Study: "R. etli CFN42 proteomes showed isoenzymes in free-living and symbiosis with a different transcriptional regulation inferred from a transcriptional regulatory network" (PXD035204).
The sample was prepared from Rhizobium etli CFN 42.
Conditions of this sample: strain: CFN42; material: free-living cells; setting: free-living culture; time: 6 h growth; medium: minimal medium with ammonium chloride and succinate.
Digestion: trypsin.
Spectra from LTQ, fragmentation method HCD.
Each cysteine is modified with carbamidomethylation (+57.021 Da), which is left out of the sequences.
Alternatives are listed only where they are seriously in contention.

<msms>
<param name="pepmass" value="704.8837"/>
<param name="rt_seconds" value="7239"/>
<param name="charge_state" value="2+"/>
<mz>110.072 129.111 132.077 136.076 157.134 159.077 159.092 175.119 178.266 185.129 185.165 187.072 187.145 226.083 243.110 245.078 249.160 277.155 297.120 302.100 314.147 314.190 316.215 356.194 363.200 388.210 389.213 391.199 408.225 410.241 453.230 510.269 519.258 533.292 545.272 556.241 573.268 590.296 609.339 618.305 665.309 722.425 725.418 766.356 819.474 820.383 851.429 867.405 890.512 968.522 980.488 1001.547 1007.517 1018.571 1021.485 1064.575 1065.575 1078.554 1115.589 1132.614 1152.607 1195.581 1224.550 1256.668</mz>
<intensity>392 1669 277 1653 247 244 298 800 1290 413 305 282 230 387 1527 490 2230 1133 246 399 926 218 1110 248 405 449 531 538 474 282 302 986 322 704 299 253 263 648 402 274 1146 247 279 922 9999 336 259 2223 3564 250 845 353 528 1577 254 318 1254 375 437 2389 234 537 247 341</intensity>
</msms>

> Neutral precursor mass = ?
Computed: 1407.753 Da. Method: (m/z − 1.00728) × 2.

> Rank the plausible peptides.
YLNQAPLVFTSR
How sure: near certain, 99%

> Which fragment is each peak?
175.119 (y1); 363.200 (y3); 510.269 (y4); 609.339 (y5); 722.425 (y6); 819.474 (y7); 410.241 (y7++); 890.512 (y8); 1018.571 (y9); 1132.614 (y10); 277.155 (b2); 391.199 (b3); 519.258 (b4); 590.296 (b5); 1001.547 (y9-NH3); 1115.589 (y10-NH3); 573.268 (b5-NH3); 249.160 (a2); 243.110 (int(NQ)); 314.147 (int(NQA)); 356.194 (int(LNQ)); 136.076 (Y immonium)

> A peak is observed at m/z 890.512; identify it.
m/z 890.512 is labelled y8, which refers to the last 8 residues (APLVFTSR), charge 1+.

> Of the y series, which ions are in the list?
y1, y3, y4, y5, y6, y7, y8, y9 and y10.